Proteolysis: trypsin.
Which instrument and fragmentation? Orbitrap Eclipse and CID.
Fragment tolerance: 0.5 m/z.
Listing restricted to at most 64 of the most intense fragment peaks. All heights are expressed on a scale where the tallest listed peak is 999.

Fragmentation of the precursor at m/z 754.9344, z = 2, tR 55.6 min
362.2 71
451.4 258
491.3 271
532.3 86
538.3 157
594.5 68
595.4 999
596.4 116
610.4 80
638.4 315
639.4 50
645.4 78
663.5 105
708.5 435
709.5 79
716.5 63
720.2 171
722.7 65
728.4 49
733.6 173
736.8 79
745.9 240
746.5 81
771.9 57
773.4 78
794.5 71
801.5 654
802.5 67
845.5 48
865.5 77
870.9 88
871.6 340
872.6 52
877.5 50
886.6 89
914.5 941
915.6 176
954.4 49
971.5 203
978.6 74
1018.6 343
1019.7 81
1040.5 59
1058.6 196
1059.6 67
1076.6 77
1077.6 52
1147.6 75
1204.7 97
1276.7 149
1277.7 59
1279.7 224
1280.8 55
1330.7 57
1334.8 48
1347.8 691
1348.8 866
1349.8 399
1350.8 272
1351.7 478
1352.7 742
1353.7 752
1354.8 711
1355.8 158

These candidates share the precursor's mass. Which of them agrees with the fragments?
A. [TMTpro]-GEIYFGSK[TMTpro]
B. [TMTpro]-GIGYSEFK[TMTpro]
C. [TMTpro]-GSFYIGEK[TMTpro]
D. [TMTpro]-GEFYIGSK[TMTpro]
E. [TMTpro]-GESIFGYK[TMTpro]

Answer: D

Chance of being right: 0.99
Fragment annotation: {"362.2": "b1", "451.4": "y1", "491.3": "b2", "538.3": "y2", "595.4": "y3", "596.4": "y3 13C", "610.4": "a3", "638.4": "b3", "639.4": "b3 13C", "708.5": "y4", "709.5": "y4 13C", "745.9": "p-H2O^2", "773.4": "a4", "801.5": "b4", "802.5": "b4 13C", "871.6": "y5", "872.6": "y5 13C", "914.5": "b5", "915.6": "b5 13C", "971.5": "b6", "1018.6": "y6", "1019.7": "y6 13C", "1040.5": "b7-H2O", "1058.6": "b7", "1059.6": "b7 13C", "1147.6": "y7"}